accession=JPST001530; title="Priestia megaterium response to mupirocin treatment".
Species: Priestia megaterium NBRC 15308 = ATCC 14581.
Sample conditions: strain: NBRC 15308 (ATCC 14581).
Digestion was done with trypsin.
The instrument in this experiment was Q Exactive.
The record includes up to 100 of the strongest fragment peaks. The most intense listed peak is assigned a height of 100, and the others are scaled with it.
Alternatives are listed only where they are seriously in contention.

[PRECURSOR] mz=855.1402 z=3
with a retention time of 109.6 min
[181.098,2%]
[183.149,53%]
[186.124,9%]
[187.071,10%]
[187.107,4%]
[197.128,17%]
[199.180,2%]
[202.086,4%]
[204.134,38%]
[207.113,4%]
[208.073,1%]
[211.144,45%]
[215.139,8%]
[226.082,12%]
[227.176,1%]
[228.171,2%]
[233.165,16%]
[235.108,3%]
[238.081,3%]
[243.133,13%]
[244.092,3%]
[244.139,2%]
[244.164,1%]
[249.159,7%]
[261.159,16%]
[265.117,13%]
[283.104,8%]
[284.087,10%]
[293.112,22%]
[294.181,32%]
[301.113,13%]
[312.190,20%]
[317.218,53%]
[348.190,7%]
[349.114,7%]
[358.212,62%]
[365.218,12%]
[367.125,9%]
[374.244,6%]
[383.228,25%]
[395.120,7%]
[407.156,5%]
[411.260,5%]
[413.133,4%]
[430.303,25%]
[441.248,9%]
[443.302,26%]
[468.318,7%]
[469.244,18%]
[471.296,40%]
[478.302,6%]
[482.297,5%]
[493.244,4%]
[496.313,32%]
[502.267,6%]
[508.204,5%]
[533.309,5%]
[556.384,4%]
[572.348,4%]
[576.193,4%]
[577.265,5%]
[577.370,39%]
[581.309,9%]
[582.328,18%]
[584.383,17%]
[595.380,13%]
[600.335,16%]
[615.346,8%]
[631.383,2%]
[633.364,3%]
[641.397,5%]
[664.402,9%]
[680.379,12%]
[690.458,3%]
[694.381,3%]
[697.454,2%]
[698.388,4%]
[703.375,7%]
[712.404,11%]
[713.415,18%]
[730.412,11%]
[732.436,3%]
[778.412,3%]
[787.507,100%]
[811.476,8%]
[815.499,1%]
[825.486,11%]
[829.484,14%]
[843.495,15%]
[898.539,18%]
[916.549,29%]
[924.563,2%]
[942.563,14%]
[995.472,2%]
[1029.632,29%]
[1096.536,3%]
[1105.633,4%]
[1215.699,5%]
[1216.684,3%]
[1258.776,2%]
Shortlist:
#1 VPITALSFLYENGELEPIFILGK (confidence 0.99)
Mods: none | Elemental formula: C123H191N25O34 | Calculated mass: 2562.3985 Da | Matched intensity: 56% | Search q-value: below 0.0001 | Neutral mass: 2562.399 Da | Stretches of unproven order: V1-P2, I3-T4, S7-F8, E11-N12, G13-E14, G22-K23
Fragment assignments:
y2	204.13
y3	317.22
y4	430.30
y5	577.37
y6	690.46
y7	787.51
y8	916.55
y9	1029.63
y11	1215.70
b2	197.13
b4	411.26
b5	482.30
b6	595.38
b8	829.48
b9	942.56
b10	1105.63
y2-H2O	186.12
y2-NH3	187.11
y8-H2O	898.54
b7-H2O	664.40
b8-H2O	811.48
internal ENG-H2O	283.10
internal PIT-H2O	294.18
internal ENG	301.11
internal PIT	312.19
internal LSF	348.19
internal PIF	358.21
internal IFI	374.24
internal PITA	383.23
internal YEN	407.16
internal PIFI	471.30
internal PITAL	496.31
internal PIFIL	584.38
internal PIFILG	641.40